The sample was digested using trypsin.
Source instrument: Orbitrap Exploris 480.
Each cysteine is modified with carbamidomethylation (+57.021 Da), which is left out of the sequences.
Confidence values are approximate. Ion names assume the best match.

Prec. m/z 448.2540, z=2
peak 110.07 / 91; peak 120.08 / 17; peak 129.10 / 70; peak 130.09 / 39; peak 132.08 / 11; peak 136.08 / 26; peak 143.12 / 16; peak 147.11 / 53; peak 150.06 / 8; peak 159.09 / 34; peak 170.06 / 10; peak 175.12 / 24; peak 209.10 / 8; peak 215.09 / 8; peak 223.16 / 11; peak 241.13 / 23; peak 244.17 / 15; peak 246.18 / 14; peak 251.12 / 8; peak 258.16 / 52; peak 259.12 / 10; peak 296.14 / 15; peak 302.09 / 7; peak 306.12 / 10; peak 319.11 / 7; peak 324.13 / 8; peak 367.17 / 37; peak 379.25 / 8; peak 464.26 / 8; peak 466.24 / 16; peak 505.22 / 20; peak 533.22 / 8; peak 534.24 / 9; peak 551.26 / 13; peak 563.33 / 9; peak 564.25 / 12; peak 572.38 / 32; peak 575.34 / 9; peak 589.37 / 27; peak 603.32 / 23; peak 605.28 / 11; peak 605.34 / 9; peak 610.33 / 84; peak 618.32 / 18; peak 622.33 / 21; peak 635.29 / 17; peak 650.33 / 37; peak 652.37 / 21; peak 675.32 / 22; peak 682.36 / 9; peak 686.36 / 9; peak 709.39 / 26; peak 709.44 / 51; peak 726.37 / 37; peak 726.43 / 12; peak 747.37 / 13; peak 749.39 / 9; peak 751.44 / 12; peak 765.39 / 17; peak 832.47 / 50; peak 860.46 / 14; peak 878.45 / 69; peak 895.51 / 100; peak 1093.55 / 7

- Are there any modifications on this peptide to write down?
  No, there is none to report.

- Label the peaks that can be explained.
  imm. H (110.07) | y1-H2O (129.10) | y1 (147.11) | y7 (709.44) | y1-NH3 (130.09) | b7 (650.33) | y6 (572.38) | a7 (622.33) | a3 (296.14) | y2 (246.18) | b6 (551.26) | b3-H2O (306.12) | b8 (749.39) | b3 (324.13)

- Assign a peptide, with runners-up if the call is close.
  1) GEHGIGVVK	almost certain, 99%